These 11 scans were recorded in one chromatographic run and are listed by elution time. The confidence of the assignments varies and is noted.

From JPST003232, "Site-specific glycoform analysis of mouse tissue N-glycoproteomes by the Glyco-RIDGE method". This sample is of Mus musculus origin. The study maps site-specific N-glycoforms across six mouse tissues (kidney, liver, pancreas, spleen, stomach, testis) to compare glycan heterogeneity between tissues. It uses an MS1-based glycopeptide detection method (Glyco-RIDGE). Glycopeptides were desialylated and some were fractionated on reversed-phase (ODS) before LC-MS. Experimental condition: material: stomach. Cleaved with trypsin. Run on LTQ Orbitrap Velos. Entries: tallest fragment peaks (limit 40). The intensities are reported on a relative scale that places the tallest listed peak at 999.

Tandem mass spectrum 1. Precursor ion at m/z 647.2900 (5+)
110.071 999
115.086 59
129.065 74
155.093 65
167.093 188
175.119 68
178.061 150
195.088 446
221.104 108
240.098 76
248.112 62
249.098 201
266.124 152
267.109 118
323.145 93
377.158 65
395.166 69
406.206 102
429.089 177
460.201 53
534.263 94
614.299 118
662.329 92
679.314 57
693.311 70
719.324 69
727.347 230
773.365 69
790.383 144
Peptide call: GHQHQHQHQ(+0.98)HEHEQPESGHRQQQSSGR
Reliability: unlikely, 20%
Other possibilities: GHQHQHQ(+0.98)HQHEHEQPESGHRQQQSSGR (unlikely, 20%); GHQHQHQHQHEHEQ(+0.98)PESGHRQQQSSGR (unlikely, 20%); GHQHQ(+0.98)HQHQHEHEQPESGHRQQQSSGR (unlikely, 20%)
Interpreted peaks (first sequence):
110.071 immonium H
167.093 a2
175.119 y1
195.088 b2
266.124 int HQ
267.109 int HQ(+0.98)
323.145 b3
395.166 int QHQ(+0.98)
406.206 y4
460.201 b4
534.263 y5
614.299 y11²⁺
662.329 y6
727.347 y13²⁺
773.365 y7-NH3
790.383 y7

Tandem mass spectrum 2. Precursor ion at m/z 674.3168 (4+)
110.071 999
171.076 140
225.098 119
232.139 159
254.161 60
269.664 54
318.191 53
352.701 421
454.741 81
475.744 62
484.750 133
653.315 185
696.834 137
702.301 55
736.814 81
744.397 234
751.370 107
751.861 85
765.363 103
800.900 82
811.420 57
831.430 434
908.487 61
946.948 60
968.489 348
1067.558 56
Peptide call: RPRQPS(+79.97)PSQSSDSHVHSGVQVEGR
Reliability: probable, 85%
Mods: phosphorylation on S6
Interpreted peaks:
110.071 immonium H
225.098 int SH
232.139 y2
254.161 b2
269.664 b4²⁺
318.191 b5²⁺
352.701 b6-H3PO4²⁺
475.744 y9-H2O²⁺
484.750 y9²⁺
653.315 b12-H3PO4²⁺
696.834 b13-H3PO4²⁺
702.301 b12²⁺
736.814 b13-H2O²⁺
744.397 y7
765.363 b14-H3PO4²⁺
831.430 y8
946.948 y18²⁺
968.489 y9
1067.558 y10

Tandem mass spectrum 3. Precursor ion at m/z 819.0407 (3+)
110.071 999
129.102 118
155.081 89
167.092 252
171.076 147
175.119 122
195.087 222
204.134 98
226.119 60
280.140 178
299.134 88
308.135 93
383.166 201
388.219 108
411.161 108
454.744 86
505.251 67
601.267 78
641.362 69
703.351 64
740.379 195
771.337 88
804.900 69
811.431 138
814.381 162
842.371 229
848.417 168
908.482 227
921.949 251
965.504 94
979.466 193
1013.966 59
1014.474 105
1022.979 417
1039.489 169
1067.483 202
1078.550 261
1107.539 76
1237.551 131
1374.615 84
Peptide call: SEGHSDFSEGQAVGAHRQSGAGQR
Reliability: probable, 90%
Mods: none
Interpreted peaks:
110.071 immonium H
167.092 int GH-CO
175.119 y1
195.087 int GH
383.166 a4
411.161 b4
703.351 y7
740.379 y15²⁺
804.900 y16²⁺
848.417 y17²⁺
921.949 y18²⁺
979.466 y19²⁺
1013.966 y20-H2O²⁺
1014.474 y20-NH3²⁺
1022.979 y20²⁺
1107.539 y11-NH3

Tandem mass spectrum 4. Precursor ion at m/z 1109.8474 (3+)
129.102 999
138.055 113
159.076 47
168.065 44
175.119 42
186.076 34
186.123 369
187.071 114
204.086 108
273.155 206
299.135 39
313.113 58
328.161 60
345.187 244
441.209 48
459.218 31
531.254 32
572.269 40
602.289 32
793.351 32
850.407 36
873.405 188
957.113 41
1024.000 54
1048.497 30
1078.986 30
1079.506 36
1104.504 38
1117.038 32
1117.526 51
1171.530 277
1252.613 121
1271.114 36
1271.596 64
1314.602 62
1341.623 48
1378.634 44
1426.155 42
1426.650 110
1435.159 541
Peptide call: GESGKP(+15.99)GASGHNGERGPP(+15.99)GPQGLP(+15.99)GQP(+15.99)GTAGEP(+15.99)GR
Reliability: unlikely, 35%
Interpreted peaks:
159.076 a2
175.119 y1
186.123 int GK
187.071 b2
273.155 int SGK
299.135 int P(+15.99)GQ
313.113 b4-H2O
328.161 y3-NH3
345.187 y3
441.209 b5-H2O
459.218 b5
531.254 y5
572.269 b6
602.289 y6
873.405 y9
1024.000 y21²⁺
1079.506 y22-H2O²⁺
1117.038 y23²⁺
1171.530 y12
1314.602 y27²⁺
1341.623 y14
1378.634 y29²⁺
1426.155 y30-H2O²⁺
1426.650 y30-NH3²⁺
1435.159 y30²⁺

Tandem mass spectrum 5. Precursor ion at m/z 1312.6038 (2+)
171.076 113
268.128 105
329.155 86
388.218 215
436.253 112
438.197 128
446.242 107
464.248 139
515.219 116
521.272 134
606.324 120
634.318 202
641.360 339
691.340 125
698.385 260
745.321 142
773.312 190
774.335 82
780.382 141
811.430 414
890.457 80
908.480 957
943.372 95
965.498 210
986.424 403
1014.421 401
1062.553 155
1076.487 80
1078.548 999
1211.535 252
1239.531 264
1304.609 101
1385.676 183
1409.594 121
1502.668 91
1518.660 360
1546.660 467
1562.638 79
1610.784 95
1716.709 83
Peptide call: GDRGENGSP(+15.99)GAPGAP(+15.99)GHP(+15.99)GPP(+15.99)GPVGPSGK
Reliability: likely, 70%
Interpreted peaks:
171.076 int P(+15.99)G
268.128 int P(+15.99)GP
329.155 b3
388.218 y4
438.197 int P(+15.99)GPP(+15.99)G
464.248 int PP(+15.99)GPV
515.219 b5
521.272 int PP(+15.99)GPVG
641.360 y7
698.385 y8
745.321 a8
773.312 b8
811.430 y9
908.480 y10
943.372 b10
965.498 y11
986.424 a11
1014.421 b11
1078.548 y12
1211.535 a14
1239.531 b14
1385.676 y15
1409.594 b16
1518.660 a17
1546.660 b17
1610.784 y18
1716.709 b19

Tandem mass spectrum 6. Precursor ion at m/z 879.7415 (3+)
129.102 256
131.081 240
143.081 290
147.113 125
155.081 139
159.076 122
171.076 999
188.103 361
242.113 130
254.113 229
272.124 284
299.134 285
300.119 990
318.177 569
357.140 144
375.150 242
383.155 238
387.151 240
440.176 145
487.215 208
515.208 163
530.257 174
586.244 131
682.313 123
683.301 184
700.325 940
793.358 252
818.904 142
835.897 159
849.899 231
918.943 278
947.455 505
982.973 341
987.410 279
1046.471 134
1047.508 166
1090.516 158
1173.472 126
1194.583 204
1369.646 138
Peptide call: GTP(+15.99)GESGAAGP(+15.99)SGPIGSRGPSGAP(+15.99)GPDGNK
Reliability: unlikely, 35%
Interpreted peaks:
129.102 y1-H2O
131.081 y2²⁺
143.081 int AA
147.113 y1
155.081 int GP
159.076 b2
171.076 int P(+15.99)G
242.113 int AGP(+15.99)
254.113 b3-H2O
272.124 b3
299.134 int GPSG
300.119 int P(+15.99)GE
318.177 y3
383.155 int P(+15.99)GPD
387.151 int P(+15.99)GES
440.176 b5-H2O
515.208 int P(+15.99)GESGA
530.257 y5
682.313 y7-H2O
683.301 y7-NH3
700.325 y7
818.904 y18²⁺
918.943 y20²⁺
947.455 y21²⁺
982.973 y22²⁺
1090.516 y25²⁺
1369.646 y15

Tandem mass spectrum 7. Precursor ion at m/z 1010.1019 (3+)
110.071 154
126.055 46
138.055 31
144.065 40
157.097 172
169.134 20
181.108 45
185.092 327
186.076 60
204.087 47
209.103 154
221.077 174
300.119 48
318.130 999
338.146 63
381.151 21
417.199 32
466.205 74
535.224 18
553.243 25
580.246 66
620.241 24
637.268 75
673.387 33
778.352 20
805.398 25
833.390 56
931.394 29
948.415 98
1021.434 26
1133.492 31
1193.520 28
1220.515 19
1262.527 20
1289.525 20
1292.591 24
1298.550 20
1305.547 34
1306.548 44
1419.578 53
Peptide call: HAEQNGPVDGQGDNPGSQAAEHGADTAVPSD
Reliability: probable, 90%
Mods: none
Interpreted peaks:
110.071 immonium H
157.097 int PS-CO
181.108 a2
185.092 int PS
209.103 b2
221.077 y2
300.119 y3-H2O
318.130 y3
338.146 b3
381.151 int HGAD
417.199 y4
466.205 b4
580.246 b5
620.241 b6-NH3
637.268 b6
805.398 a8
833.390 b8
931.394 b9-NH3
948.415 b9
1021.434 b21-H2O²⁺
1133.492 b11
1220.515 b25²⁺
1262.527 b26-NH3²⁺
1305.547 b13
1306.548 b27²⁺
1419.578 b14

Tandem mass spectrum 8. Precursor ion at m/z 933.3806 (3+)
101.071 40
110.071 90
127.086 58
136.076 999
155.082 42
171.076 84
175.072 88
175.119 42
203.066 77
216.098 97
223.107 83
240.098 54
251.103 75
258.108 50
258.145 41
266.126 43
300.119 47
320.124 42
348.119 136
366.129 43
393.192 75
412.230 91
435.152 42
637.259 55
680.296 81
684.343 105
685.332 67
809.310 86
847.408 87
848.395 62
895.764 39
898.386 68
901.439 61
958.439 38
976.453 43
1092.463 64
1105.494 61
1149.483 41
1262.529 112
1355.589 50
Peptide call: DSYSSQTSQQESDSYEQ(+0.98)YGSQHQK
Reliability: likely, 70%
Other possibilities: DSYSSQTSQQESDSYEQYGSQ(+0.98)HQK (unlikely, 15%)
Interpreted peaks (first sequence):
101.071 immonium Q
110.071 immonium H
136.076 immonium Y
175.072 a2
203.066 b2
216.098 int SQ
223.107 int SY-CO
240.098 int QE-H2O
251.103 int SY
258.108 int QE
258.145 y2-NH3
266.126 int QH
348.119 b3-H2O
366.129 b3
412.230 y3
435.152 b4-H2O
684.343 y6
847.408 y7
958.439 y8-H2O
976.453 y8
1105.494 y9
1355.589 y11

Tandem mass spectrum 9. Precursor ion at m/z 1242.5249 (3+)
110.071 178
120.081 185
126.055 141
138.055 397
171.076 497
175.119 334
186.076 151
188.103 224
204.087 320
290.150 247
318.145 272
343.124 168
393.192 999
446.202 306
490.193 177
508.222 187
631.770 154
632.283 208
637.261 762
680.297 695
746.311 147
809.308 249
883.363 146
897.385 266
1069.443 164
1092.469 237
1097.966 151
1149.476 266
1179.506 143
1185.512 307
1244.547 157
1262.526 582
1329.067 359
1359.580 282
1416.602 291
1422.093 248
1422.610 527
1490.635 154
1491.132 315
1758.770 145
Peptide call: GDP(+15.99)GFQGAHGEP(+15.99)GSRGEP(+15.99)GEP(+15.99)GTAGPP(+15.99)GPSVGDEDSMR
Reliability: unlikely, 35%
Interpreted peaks:
110.071 immonium H
120.081 immonium F
171.076 int P(+15.99)G
175.119 y1
318.145 int P(+15.99)GF
343.124 b4
393.192 y3
446.202 int P(+15.99)GFQ
490.193 b5
508.222 y4
631.770 y12²⁺
637.261 y5
680.297 y13²⁺
746.311 b8
809.308 y7
883.363 b9
1069.443 b11
1092.469 y10
1149.476 y11
1262.526 y12
1329.067 y27²⁺
1359.580 y13
1416.602 y14
1422.093 y29²⁺
1490.635 y30²⁺
1491.132 y30²⁺+i
1758.770 y18

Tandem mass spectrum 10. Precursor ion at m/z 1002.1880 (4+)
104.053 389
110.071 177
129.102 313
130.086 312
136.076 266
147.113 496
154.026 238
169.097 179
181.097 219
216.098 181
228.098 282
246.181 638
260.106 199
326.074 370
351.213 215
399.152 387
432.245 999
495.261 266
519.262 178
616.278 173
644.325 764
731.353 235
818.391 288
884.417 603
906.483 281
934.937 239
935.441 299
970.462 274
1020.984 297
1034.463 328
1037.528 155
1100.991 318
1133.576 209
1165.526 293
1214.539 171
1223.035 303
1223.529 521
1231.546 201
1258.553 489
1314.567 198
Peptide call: SGT(+79.97)PPRPGSVTNMQADEC(+57.02)TATPQRQSHSESSPDGEVK
Reliability: likely, 70%
Other possibilities: S(+79.97)GTPPRPGSVTNMQADEC(+57.02)TATPQRQSHSESSPDGEVK (unlikely, 15%)
Interpreted peaks (first sequence):
104.053 immonium M
110.071 immonium H
129.102 y1-H2O
130.086 y1-NH3
147.113 y1
216.098 int TN
228.098 b3-H3PO4
246.181 y2
260.106 int MQ
326.074 b3
351.213 int PPR
399.152 int PDGE
432.245 y4
616.278 b12²⁺
644.325 y6
731.353 y7
818.391 y8
884.417 y16²⁺
934.937 y17²⁺
935.441 y17²⁺+i
970.462 y18²⁺
1020.984 y19²⁺
1034.463 y10
1100.991 y20²⁺
1133.576 b12-H3PO4
1165.526 y21²⁺
1223.035 y22²⁺
1223.529 y22²⁺+i
1231.546 b12
1258.553 y12

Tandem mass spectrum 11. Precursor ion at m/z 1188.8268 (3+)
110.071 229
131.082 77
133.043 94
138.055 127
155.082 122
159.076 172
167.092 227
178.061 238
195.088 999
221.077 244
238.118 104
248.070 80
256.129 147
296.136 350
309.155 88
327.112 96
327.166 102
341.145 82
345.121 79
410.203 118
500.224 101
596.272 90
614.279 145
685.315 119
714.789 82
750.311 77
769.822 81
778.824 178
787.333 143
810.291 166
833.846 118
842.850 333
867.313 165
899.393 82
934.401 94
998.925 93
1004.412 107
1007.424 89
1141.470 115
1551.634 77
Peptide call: GHTGFSSNSEHGTEAGQISEPGTATGEAGPSC(+57.02)SSASD
Reliability: probable, 90%
Mods: carbamidomethylation on C32
Interpreted peaks:
110.071 immonium H
131.082 int TG-CO
133.043 immonium C(cam)
155.082 int PG
159.076 int TG
167.092 a2
195.088 b2
221.077 y2
238.118 int PGT-H2O
248.070 int SC(+57.02)
256.129 int PGT
296.136 b3
327.112 int PSC(+57.02)-H2O
327.166 int PGTA
345.121 int PSC(+57.02)
500.224 b5
714.789 b14²⁺
750.311 b15²⁺
769.822 b16-H2O²⁺
778.824 b16²⁺
810.291 y8
833.846 b17-H2O²⁺
842.850 b17²⁺
867.313 y9
899.393 b18²⁺
934.401 b19-NH3²⁺
998.925 b20-NH3²⁺
1004.412 b10
1007.424 b20²⁺
1141.470 b11
1551.634 y17